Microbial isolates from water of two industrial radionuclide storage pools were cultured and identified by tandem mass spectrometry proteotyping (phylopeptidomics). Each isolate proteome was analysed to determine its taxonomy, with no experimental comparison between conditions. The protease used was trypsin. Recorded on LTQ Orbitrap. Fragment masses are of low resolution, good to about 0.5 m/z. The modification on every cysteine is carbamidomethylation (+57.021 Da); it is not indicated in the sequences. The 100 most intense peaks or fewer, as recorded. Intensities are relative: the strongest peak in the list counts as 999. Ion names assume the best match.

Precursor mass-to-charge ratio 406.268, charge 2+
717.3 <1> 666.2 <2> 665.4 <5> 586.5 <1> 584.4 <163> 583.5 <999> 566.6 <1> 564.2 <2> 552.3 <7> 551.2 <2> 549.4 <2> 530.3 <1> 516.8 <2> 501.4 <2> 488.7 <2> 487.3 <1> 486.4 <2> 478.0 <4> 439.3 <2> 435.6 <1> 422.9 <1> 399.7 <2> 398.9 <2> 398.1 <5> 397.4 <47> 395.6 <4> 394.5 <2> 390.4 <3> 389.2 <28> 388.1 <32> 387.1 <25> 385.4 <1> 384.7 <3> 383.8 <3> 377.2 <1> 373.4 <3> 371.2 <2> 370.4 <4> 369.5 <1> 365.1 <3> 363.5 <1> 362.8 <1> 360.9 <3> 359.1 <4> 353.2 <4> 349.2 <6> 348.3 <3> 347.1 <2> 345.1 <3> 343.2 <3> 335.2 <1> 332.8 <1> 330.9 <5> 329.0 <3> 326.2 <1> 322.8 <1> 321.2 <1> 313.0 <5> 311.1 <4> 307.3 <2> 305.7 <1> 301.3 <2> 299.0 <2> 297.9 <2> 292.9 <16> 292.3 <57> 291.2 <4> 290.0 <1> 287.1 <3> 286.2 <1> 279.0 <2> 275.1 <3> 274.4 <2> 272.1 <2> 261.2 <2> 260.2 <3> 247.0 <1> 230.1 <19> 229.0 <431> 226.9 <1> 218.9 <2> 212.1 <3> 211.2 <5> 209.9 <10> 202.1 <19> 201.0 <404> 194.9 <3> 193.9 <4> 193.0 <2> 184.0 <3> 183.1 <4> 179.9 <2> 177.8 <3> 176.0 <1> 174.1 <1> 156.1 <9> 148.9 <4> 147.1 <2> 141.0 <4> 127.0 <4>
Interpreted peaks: 583.5 [y(5)] | 292.3 [y(5)^2] | 229.0 [b(2)] | 201.0 [a(2)] | 397.4 [precursor-H2O^2] | 584.4 [y(5) M+1]
Ranking:
#1 DIPILIK: 60%
Neutral mass: 810.521 Da